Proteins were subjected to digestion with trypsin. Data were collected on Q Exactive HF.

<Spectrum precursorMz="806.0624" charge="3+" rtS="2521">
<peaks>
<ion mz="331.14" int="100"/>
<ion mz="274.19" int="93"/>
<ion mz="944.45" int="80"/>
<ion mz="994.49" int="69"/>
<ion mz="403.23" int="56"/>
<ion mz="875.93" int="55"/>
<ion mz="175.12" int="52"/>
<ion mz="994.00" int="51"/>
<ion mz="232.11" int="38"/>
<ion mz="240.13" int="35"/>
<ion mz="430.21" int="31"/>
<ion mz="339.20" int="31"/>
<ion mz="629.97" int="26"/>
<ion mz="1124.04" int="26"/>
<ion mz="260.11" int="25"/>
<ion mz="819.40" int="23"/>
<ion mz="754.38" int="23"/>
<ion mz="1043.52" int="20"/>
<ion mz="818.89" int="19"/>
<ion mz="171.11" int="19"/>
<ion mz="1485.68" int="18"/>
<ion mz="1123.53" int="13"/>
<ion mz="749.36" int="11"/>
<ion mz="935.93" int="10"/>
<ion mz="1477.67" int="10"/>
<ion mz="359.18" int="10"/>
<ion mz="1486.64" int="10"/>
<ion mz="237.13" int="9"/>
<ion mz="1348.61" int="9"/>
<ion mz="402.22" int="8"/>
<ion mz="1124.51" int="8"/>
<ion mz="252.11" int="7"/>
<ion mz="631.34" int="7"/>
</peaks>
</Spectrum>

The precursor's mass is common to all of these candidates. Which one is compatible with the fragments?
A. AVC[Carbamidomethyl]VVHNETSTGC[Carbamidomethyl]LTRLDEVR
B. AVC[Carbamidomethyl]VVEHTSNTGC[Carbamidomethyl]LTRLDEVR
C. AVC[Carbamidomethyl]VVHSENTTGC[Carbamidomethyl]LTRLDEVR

Option A: AVC[Carbamidomethyl]VVHNETSTGC[Carbamidomethyl]LTRLDEVR.

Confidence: near certain, 99%
Fragment matches:
m/z 331.14: b3+
m/z 274.19: y2+
m/z 944.45: y16++
m/z 403.23: y3+
m/z 875.93: y15++
m/z 175.12: y1+
m/z 994.00: y17++
m/z 232.11: VC[Carbamidomethyl]-CO internal
m/z 430.21: b4+
m/z 1124.04: y19++ iso1
m/z 260.11: VC[Carbamidomethyl] internal
m/z 819.40: y14++ iso1
m/z 754.38: y13++
m/z 1043.52: y18++
m/z 818.89: y14++
m/z 171.11: b2+
m/z 1123.53: y19++
m/z 749.36: y19+++
m/z 935.93: y16-NH3++
m/z 359.18: VC[Carbamidomethyl]V internal
m/z 237.13: VH internal
m/z 402.22: a4+
m/z 252.11: HN internal
m/z 631.34: y5+